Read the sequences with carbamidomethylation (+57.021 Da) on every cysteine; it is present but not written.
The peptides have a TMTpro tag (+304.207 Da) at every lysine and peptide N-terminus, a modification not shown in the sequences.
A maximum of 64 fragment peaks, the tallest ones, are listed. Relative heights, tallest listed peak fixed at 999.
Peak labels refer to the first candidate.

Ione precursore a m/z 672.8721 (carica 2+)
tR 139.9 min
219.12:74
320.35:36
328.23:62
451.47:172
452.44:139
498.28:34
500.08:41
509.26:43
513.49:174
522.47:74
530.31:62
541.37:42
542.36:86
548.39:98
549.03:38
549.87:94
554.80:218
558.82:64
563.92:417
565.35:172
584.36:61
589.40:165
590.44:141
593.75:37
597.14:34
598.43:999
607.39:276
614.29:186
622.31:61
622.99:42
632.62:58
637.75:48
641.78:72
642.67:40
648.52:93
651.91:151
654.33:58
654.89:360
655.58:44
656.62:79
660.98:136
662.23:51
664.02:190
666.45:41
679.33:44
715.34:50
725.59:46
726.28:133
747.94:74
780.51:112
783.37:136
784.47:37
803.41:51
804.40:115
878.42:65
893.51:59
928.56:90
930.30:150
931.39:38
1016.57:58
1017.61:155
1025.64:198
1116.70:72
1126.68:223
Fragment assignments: y(2) = 219.12, y(3) = 320.35, y(6) = 679.33, y(7) = 780.51, y(8) = 893.51, b(2) = 565.35, b(3) = 666.45, b(5) = 878.42, b(6) = 1025.64, b(7) = 1126.68, b(3)-H2O = 648.52, parent-H2O²⁺ = 664.02
ID: FLTPDFTSL - 0.99
Chemical formula: C58[13C]7H98N10[15N]2O18 | Intensity explained: 17% | Bond coverage: 6 of 8 | Termini: one end was not made by the enzyme | Residues whose order the peaks leave open: P4-D5, S8-L9

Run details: The sample under study is from Mus musculus. Sample details: material: retina; mixed conditions: nine mouse strains at 4, 12 and 18 months, both sexes, plus pooled carrier channel. Peptides were generated by digestion with trypsin. Fragmentation was carried out by CID, with Orbitrap Eclipse as the instrument. MS2 resolution: low (0.5 m/z tolerance).